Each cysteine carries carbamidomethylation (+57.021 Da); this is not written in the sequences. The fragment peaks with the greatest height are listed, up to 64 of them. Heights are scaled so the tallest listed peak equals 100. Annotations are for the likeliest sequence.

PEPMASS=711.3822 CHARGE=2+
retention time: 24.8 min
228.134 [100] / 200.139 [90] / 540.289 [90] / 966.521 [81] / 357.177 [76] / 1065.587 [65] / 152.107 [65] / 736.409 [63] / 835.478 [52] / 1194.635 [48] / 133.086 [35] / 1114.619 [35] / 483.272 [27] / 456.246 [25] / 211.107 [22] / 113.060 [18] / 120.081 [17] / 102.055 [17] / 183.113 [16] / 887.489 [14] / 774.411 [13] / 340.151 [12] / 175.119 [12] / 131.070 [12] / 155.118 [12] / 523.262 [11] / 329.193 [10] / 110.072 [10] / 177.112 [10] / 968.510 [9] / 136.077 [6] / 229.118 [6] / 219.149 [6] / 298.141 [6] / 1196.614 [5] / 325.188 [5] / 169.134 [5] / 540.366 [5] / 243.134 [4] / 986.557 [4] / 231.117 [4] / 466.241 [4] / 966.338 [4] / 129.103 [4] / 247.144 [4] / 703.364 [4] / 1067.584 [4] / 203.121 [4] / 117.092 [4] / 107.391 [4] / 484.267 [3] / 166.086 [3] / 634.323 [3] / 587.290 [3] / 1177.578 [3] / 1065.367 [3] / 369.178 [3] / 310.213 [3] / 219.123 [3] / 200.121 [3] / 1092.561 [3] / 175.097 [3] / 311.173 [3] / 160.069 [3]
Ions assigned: 175.12 = y1 +R; 329.19 = y3 +PG; 483.27 = y5 +PG; 540.29 = y6 +G; 736.41 = y7 +K[+68.0262]; 835.48 = y8 +V; 966.52 = y9 +M; 1065.59 = y10 +V; 1194.64 = y11 +E; 228.13 = b2 +NL; 357.18 = b3 +E; 456.25 = b4 +V; 587.29 = b5 +M; 466.24 = y5-NH3; 523.26 = y6-NH3; 211.11 = b2-NH3; 340.15 = b3-NH3; 200.14 = a2; 203.12 = int VM-CO; 229.12 = int EV; 231.12 = int VM; 243.13 = int LE; 102.06 = Imm-E
Interpretation: NLEVMVK[+68.0262]GPGPGR
P(correct): 99%
Chemical formula: C62H104N18O18S; Theoretical neutral mass: 1420.7497 Da; Error: +0.1 ppm; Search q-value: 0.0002; From protein: Small ribosomal subunit protein uS11 (rpsK, P0A7S1); Observed mass: 1420.750 Da

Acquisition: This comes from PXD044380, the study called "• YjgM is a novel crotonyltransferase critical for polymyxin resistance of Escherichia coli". The sample was sourced from Escherichia coli. Sample details: material: whole-cell protein; genotype: wild type; extract: crotonyl-lysine peptide enrichment. Digestion protease: trypsin. Spectra from Q Exactive, fragmentation method HCD.